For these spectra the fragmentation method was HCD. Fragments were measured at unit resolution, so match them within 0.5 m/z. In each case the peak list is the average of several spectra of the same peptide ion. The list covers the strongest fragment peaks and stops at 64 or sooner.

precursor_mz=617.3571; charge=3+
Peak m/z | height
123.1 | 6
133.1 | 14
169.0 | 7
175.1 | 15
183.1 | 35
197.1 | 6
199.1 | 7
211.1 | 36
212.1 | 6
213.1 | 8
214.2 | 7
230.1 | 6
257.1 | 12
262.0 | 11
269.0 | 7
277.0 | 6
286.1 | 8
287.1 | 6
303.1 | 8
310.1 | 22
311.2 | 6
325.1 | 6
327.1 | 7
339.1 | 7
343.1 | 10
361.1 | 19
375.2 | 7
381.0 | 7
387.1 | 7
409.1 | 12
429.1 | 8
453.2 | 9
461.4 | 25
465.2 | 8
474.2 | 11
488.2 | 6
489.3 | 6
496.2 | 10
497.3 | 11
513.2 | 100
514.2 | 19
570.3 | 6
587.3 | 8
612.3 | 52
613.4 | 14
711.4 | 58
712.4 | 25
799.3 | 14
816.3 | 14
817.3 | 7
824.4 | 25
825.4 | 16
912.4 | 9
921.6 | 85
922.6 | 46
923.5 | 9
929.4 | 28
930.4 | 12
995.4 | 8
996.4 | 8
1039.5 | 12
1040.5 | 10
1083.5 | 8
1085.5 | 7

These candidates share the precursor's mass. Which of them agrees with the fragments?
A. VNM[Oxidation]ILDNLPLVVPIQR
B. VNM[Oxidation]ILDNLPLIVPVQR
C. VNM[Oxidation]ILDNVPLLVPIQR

A. Matches (b and y ions) = 15 for A, 12 for B and 10 for C.

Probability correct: 0.99
Fragment assignments:
175.1,y1
197.1,b2-NH3
257.1,y4++
286.1,y2-NH3
303.1,y2
343.1,b3-H2O
361.1,b3
461.4,y8++
465.2,b8++
474.2,b4
496.2,y4-NH3
513.2,y4
514.2,y4 isotope
587.3,b5
612.3,y5
613.4,y5 isotope
711.4,y6
712.4,y6 isotope
799.3,b7-NH3
816.3,b7
817.3,b7 isotope
824.4,y7
825.4,y7 isotope
912.4,b8-NH3
921.6,y8
922.6,y8 isotope
929.4,b8
930.4,b8 isotope